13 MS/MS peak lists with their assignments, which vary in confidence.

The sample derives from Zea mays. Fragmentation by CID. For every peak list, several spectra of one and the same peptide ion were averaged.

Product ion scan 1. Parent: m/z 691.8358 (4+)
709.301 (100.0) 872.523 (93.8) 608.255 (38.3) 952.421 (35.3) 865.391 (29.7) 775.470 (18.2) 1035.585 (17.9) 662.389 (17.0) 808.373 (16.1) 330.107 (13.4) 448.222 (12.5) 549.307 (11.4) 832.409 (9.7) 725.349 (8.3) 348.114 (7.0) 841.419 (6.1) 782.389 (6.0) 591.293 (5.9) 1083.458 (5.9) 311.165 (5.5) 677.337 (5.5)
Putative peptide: LTNPSFGDLNHLISATMSGVTC[+57.0215]C[+57.0215]LR
How sure: fairly confident, 90%
Competing matches: none found
Calculated monoisotopic mass: 2763.3142 Da; Matched intensity: 57%
Peak identities: 448.222 [y3]; 608.255 [y4]; 709.301 [y5]; 808.373 [y6]; 865.391 [y7]; 952.421 [y8]; 1083.458 [y9]; 841.419 [b16++]; 311.165 [b3-H2O]; 782.389 [b15-NH3++]; 832.409 [b16-H2O++]

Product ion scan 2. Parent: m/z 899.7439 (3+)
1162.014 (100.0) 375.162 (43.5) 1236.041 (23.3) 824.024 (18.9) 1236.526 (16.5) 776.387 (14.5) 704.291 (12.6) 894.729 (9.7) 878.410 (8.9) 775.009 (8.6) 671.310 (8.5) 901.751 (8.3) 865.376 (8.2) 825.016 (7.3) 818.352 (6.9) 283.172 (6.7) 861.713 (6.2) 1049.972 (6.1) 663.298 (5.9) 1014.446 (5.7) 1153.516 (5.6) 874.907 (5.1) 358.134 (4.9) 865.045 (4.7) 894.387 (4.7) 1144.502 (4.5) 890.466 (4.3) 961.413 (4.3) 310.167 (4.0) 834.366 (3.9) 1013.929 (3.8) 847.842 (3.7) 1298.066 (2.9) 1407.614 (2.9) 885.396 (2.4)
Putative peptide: NLM[+15.9949]PQAYDELVEN[+0.9840]C[+57.0215]NILESHYK
How sure: leaning, 65%
Competing matches: NLM[+15.9949]PQAYDELVENC[+57.0215]N[+0.9840]ILESHYK, doubtful, 25%
These differ only in where the modification sits.
Protein match: Pyruvate, phosphate dikinase 1, chloroplastic (PPDK1, P11155); Position in protein: 370-391; Taxon: Zea mays
Peak identities (first sequence): 310.167 [y2]; 663.298 [y5]; 776.387 [y6]; 1407.614 [y11]; 704.291 [y11++]; 874.907 [y14++]; 1013.929 [y16++]; 1162.014 [y19++]; 775.009 [y19+++]; 824.024 [y20+++]; 861.713 [y21+++]; 375.162 [b3]; 671.310 [b6]; 834.366 [b7]; 1153.516 [y19-NH3++]; 358.134 [b3-NH3]; 885.396 [b8-CH4SO]; 1014.446 [b9-CH4SO]

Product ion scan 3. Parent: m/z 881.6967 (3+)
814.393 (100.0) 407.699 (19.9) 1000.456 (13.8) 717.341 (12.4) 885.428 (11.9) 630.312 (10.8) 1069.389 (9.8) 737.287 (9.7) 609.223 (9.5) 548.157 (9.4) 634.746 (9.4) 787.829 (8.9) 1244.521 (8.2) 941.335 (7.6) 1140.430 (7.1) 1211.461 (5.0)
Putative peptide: MYQGEGAGM[+15.9949]GAAAGMDEDAPSGGSGAGPK
How sure: fairly confident, 85%
Competing matches: M[+15.9949]YQGEGAGMGAAAGMDEDAPSGGSGAGPK, doubtful, 5%
These differ only in where the modification sits.
Calculated monoisotopic mass: 2642.0683 Da; Matched intensity: 93%
Peak identities (first sequence): 630.312 [y8]; 717.341 [y9]; 814.393 [y10]; 407.699 [y10++]; 885.428 [y11]; 1000.456 [y12]; 1244.521 [y14]; 787.829 [y18++]; 609.223 [b5]; 737.287 [b7]; 941.335 [b9]; 1069.389 [b11]; 1140.430 [b12]; 1211.461 [b13]

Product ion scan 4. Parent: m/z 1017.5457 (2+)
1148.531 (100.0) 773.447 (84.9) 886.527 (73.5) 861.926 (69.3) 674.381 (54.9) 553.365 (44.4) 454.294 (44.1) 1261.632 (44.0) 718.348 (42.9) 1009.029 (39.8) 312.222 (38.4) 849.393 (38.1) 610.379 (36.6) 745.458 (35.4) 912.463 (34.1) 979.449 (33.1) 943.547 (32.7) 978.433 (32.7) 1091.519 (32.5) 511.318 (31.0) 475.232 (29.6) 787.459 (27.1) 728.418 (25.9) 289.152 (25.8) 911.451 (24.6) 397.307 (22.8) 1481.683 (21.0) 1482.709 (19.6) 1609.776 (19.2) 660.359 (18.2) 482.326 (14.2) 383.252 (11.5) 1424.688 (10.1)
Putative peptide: LVVIGAGYIGLEMGSVWNR
How sure: confident, 99%
Competing matches: none found
Calculated monoisotopic mass: 2033.0768 Da; Matched intensity: 78%
Peak identities: 289.152 [y2]; 475.232 [y3]; 718.348 [y6]; 849.393 [y7]; 978.433 [y8]; 1091.519 [y9]; 1148.531 [y10]; 1261.632 [y11]; 1424.688 [y12]; 1481.683 [y13]; 1609.776 [y15]; 861.926 [y16++]; 911.451 [y17++]; 312.222 [b3]; 482.326 [b5]; 553.365 [b6]; 610.379 [b7]; 773.447 [b8]; 886.527 [b9]; 943.547 [b10]; 745.458 [a8]; 1009.029 [parent-NH3++]; 979.449 [y8 isotope]; 1482.709 [y13 isotope]

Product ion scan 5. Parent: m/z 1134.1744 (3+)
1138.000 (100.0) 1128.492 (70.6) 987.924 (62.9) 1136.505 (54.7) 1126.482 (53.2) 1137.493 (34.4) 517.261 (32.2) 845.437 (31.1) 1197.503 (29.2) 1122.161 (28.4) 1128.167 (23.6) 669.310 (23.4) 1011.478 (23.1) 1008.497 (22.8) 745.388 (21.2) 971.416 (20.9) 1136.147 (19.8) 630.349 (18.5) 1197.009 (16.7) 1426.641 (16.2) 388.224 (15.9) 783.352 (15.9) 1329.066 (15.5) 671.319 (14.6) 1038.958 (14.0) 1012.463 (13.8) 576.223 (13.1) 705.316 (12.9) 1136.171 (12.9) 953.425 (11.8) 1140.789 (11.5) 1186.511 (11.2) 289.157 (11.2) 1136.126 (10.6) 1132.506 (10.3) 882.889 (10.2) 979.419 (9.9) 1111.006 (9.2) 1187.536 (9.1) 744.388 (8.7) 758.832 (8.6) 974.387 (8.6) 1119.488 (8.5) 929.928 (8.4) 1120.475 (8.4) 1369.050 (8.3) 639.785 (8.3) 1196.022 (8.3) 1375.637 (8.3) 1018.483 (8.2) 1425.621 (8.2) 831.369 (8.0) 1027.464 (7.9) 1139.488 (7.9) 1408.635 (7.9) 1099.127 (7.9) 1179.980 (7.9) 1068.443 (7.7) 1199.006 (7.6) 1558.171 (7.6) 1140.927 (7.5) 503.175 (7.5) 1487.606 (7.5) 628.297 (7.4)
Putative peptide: NGDPTALNDLDPTTPDTFDN[+0.9840]NYYTNIEVNR
How sure: tentative, 50%
Competing matches: NGDPTALNDLDPTTPDTFDNN[+0.9840]YYTNIEVNR, doubtful, 30%; other, doubtful, 20%
These differ only in where the modification sits.
Peak identities (first sequence): 289.157 [y2]; 388.224 [y3]; 517.261 [y4]; 630.349 [y5]; 744.388 [y6]; 845.437 [y7]; 1008.497 [y8]; 1038.958 [y17++]; 1138.000 [y19++]; 669.310 [b7]; 783.352 [b8]; 1126.482 [b11]; 1425.621 [b14]; 979.419 [y16-H2O++]; 1186.511 [y20-H2O++]; 1128.167 [parent-H2O+++]; 1128.492 [parent-NH3+++]; 576.223 [int. PDTFD]

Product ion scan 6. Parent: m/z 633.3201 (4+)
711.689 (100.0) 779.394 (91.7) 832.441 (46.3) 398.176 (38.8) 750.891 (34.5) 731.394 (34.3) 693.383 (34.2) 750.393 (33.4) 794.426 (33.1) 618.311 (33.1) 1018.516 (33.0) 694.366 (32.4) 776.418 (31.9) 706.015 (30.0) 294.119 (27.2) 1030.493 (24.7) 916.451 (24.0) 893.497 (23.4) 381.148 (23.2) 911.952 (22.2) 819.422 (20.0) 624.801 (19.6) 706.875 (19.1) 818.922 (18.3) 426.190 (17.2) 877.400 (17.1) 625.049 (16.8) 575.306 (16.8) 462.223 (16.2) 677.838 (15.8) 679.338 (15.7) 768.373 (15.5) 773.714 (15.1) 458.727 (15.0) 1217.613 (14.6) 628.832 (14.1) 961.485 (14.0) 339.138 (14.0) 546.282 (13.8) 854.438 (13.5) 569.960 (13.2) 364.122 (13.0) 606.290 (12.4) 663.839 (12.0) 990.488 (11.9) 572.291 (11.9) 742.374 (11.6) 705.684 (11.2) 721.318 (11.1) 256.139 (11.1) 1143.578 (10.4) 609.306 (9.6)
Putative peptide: NPWPNVDAHSGVLLNHFGLSEAR
How sure: confident, 99%
Competing matches: none found
Calculated monoisotopic mass: 2529.2513 Da; Matched intensity: 52%
Peak identities: 462.223 [y4]; 575.306 [y5]; 779.394 [y7]; 916.451 [y8]; 458.727 [y8++]; 1030.493 [y9]; 1143.578 [y10]; 572.291 [y10++]; 628.832 [y11++]; 706.875 [y13++]; 750.393 [y14++]; 818.922 [y15++]; 546.282 [y15+++]; 854.438 [y16++]; 569.960 [y16+++]; 911.952 [y17++]; 961.485 [y18++]; 679.338 [y19+++]; 711.689 [y20+++]; 773.714 [y21+++]; 398.176 [b3]; 381.148 [b3-NH3]; 426.190 [int. PNVD]; 750.891 [y14++ isotope]; 819.422 [y15++ isotope]

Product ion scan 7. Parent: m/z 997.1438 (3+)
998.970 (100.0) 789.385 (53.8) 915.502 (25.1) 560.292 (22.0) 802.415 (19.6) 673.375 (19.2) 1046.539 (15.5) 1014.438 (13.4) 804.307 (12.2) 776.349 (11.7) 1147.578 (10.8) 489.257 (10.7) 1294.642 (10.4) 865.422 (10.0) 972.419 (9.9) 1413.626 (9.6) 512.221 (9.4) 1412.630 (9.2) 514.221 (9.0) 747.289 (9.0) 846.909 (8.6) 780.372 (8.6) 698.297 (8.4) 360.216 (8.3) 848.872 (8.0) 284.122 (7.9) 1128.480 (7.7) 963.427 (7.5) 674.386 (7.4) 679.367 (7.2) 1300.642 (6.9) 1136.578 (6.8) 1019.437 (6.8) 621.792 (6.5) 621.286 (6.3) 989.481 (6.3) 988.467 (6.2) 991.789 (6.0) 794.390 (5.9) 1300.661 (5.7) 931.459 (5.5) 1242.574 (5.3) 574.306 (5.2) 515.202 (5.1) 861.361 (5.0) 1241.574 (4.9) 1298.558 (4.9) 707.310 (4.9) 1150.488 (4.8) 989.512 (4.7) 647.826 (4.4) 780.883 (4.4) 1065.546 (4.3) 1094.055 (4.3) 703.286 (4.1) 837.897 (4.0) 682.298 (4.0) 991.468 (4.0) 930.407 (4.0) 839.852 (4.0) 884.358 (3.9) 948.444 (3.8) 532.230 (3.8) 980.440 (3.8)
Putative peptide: LMN[+0.9840]GNN[+0.9840]TGPINLGNPGEFTMLELAEN[+0.9840]LI
How sure: tentative, 50%
Competing matches: LMN[+0.9840]GN[+0.9840]NTGPINLGNPGEFTMLELAEN[+0.9840]LI, tentative, 40%; LMNGN[+0.9840]N[+0.9840]TGPINLGNPGEFTMLELAEN[+0.9840]LI, doubtful, 10%
These differ only in where the modification sits.
Peak identities (first sequence): 360.216 [y3]; 489.257 [y4]; 560.292 [y5]; 673.375 [y6]; 802.415 [y7]; 915.502 [y8]; 1046.539 [y9]; 1147.578 [y10]; 1294.642 [y11]; 747.289 [b7]; 804.307 [b8]; 1014.438 [b10]; 1128.480 [b11]; 1241.574 [b12]; 1298.558 [b13]; 1412.630 [b14]; 884.358 [b9-NH3]; 991.468 [parent-NH3+++]; 284.122 [int. PGE]; 532.230 [int. PGEFT]; 674.386 [y6 isotope]; 991.789 [parent-NH3+++ isotope]; 1242.574 [b12 isotope]; 1413.626 [b14 isotope]

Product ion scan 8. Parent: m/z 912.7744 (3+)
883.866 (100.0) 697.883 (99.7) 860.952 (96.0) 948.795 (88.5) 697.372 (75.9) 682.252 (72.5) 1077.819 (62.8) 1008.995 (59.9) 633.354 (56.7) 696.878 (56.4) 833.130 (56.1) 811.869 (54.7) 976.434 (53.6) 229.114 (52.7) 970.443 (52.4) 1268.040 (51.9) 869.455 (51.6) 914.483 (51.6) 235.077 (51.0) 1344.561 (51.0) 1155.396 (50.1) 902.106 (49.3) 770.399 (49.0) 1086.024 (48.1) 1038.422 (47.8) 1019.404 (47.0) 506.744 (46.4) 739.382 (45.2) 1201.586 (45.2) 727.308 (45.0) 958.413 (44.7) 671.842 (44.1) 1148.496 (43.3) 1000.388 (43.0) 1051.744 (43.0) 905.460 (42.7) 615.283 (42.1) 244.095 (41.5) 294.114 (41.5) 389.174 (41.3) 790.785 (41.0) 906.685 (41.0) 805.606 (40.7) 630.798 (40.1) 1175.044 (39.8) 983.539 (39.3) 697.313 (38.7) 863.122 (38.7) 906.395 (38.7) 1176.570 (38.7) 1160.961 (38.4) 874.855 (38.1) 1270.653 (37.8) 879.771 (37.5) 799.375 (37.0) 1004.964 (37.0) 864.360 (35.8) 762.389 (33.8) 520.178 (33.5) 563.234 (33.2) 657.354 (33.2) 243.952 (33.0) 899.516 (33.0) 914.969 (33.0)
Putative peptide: NEWHN[+0.9840]ATYPMVPGHEIAGVVTEVGK
How sure: tentative, 45%
Competing matches: N[+0.9840]EWHNATYPMVPGHEIAGVVTEVGK, doubtful, 15%; other, tentative, 40%
These differ only in where the modification sits.
Peak identities (first sequence): 696.878 [y14++]; 244.095 [b2]; 682.252 [b5]; 1344.561 [b11]; 983.539 [y19-H2O++]; 1000.388 [b8-NH3]; 697.372 [y14++ isotope]; 697.883 [y14++ 2nd isotope]

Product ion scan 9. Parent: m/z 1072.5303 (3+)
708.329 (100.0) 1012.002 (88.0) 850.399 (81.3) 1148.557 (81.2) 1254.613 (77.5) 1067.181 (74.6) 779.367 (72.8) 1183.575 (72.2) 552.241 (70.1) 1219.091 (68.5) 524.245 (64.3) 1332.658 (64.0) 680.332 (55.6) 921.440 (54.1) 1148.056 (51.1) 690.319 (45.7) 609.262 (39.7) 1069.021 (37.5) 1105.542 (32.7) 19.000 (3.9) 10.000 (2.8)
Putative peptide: MGSYLGVAAASANPPHFIHLC[+57.0215]YKPTDGNVK
How sure: fairly confident, 90%
Competing matches: none found
Calculated monoisotopic mass: 3214.5692 Da; Matched intensity: 91%
Peak identities: 1012.002 [y17++]; 1069.021 [y18++]; 1148.056 [y20++]; 1183.575 [y21++]; 1219.091 [y22++]; 1254.613 [y23++]; 1332.658 [y25++]; 552.241 [b5]; 609.262 [b6]; 708.329 [b7]; 779.367 [b8]; 850.399 [b9]; 921.440 [b10]; 690.319 [b7-H2O]; 524.245 [a5]; 680.332 [a7]; 1148.557 [y20++ isotope]

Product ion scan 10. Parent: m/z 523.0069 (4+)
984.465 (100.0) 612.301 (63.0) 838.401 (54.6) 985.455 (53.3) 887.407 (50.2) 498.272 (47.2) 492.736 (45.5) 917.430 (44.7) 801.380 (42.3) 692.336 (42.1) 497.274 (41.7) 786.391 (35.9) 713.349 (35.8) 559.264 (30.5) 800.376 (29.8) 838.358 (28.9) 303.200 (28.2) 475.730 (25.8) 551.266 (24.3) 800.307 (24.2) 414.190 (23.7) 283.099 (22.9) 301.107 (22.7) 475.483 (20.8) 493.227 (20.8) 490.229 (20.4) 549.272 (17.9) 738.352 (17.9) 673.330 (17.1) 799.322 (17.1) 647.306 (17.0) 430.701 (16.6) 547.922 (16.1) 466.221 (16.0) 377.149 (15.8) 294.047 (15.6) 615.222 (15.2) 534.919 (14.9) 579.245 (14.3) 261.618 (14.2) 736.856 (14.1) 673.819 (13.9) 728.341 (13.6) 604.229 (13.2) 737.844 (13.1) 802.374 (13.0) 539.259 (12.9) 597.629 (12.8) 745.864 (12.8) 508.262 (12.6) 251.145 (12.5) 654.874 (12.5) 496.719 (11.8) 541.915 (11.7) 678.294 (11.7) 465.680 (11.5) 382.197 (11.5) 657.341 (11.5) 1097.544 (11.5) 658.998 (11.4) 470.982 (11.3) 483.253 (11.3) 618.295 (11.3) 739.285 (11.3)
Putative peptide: N[+0.9840]GQLGQQQHLPSSTDGHGVK
How sure: fairly confident, 90%
Competing matches: NGQ[+0.9840]LGQQQHLPSSTDGHGVK, doubtful, 5%
These differ only in where the modification sits.
Calculated monoisotopic mass: 2087.9984 Da; Matched intensity: 51%
Peak identities (first sequence): 303.200 [y3]; 497.274 [y5]; 612.301 [y6]; 713.349 [y7]; 800.376 [y8]; 887.407 [y9]; 984.465 [y10]; 492.736 [y10++]; 1097.544 [y11]; 549.272 [y11++]; 745.864 [y14++]; 838.401 [y16++]; 559.264 [y16+++]; 301.107 [b3]; 414.190 [b4]; 496.719 [b9++]; 673.330 [y13-NH3++]; 736.856 [y14-H2O++]; 801.380 [y15-NH3++]; 283.099 [b3-H2O]; 838.358 [b8-NH3]; 251.145 [int. HL]; 985.455 [y10 isotope]

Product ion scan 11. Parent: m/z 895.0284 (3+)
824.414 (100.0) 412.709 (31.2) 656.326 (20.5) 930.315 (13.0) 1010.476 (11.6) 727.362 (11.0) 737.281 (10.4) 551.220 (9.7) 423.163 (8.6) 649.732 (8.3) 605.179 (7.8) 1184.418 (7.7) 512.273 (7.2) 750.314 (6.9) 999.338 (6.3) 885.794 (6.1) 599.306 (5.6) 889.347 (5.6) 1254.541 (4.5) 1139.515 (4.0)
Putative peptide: MYQGAGEDM[+15.9949]GGAGGMDEDAPAGSGGPGPK
How sure: fairly confident, 85%
Competing matches: other, doubtful, 15%
Calculated monoisotopic mass: 2682.0632 Da; Matched intensity: 88%
Peak identities: 512.273 [y6]; 599.306 [y7]; 656.326 [y8]; 727.362 [y9]; 824.414 [y10]; 412.709 [y10++]; 1010.476 [y12]; 1139.515 [y13]; 1254.541 [y14]; 750.314 [y17++]; 423.163 [b3]; 551.220 [b5]; 737.281 [b7]; 999.338 [b9]; 1184.418 [b12]; 889.347 [parent-NH3+++]

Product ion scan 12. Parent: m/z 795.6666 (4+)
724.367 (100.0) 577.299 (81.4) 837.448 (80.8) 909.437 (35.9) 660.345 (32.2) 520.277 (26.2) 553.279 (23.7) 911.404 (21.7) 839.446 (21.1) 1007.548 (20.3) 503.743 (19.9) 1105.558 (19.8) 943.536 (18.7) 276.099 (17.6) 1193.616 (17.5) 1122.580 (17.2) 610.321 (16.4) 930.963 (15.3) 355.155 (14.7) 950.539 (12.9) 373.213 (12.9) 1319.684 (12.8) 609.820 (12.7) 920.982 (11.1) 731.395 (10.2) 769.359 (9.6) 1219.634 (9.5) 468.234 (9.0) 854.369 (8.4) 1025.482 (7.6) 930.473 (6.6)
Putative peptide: M[+15.9949]GAPPKPDVPVITPQELAEADGILFGFPTR
How sure: confident, 99%
Competing matches: none found
Calculated monoisotopic mass: 3178.6373 Da; Matched intensity: 84%
Peak identities: 373.213 [y3]; 520.277 [y4]; 577.299 [y5]; 724.367 [y6]; 837.448 [y7]; 950.539 [y8]; 1007.548 [y9]; 1122.580 [y10]; 1193.616 [y11]; 930.963 [y17++]; 276.099 [b3]; 909.437 [b9]; 503.743 [b10++]; 1105.558 [b11]; 553.279 [b11++]; 609.820 [b12++]; 1319.684 [b13]; 660.345 [b13++]; 1219.634 [b24-H2O++]; 355.155 [int. PQE]; 468.234 [int. PQEL]; 610.321 [b12++ isotope]

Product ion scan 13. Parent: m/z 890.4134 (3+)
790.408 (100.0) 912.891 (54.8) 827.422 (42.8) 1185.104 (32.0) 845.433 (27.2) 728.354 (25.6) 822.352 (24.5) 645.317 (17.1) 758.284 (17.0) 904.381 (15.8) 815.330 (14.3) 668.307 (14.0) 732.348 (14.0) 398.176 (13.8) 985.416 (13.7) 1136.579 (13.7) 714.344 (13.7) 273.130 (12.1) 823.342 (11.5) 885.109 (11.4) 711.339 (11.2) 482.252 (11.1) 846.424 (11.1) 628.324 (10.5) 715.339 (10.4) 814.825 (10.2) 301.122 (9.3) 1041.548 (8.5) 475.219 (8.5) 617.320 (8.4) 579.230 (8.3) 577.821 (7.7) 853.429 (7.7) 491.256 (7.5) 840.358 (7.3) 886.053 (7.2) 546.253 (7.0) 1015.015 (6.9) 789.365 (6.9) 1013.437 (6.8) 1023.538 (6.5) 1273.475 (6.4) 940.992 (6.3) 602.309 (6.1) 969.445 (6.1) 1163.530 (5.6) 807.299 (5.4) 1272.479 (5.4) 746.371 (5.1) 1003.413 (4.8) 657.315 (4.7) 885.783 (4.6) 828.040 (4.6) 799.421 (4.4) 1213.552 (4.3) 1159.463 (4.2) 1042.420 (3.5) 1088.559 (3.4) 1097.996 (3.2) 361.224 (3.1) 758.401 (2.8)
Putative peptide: LMTEAVSIPVIGDADN[+0.9840]GYGNC[+57.0215]MNVK
How sure: confident, 99%
Competing matches: none found
Calculated monoisotopic mass: 2668.2183 Da; Matched intensity: 50%
Peak identities: 491.256 [y4]; 822.352 [y7]; 985.416 [y8]; 1042.420 [y9]; 579.230 [y10++]; 1272.479 [y11]; 758.284 [y14++]; 814.825 [y15++]; 912.891 [y17++]; 1097.996 [y21++]; 475.219 [b4]; 546.253 [b5]; 645.317 [b6]; 732.348 [b7]; 845.433 [b8]; 1041.548 [b10]; 904.381 [y17-NH3++]; 714.344 [b7-H2O]; 827.422 [b8-H2O]; 1023.538 [b10-H2O]; 617.320 [a6]; 482.252 [int. PVIGD]; 715.339 [b7-H2O isotope]; 815.330 [y15++ isotope]; 823.342 [y7 isotope]; 846.424 [b8 isotope]; 1273.475 [y11 isotope]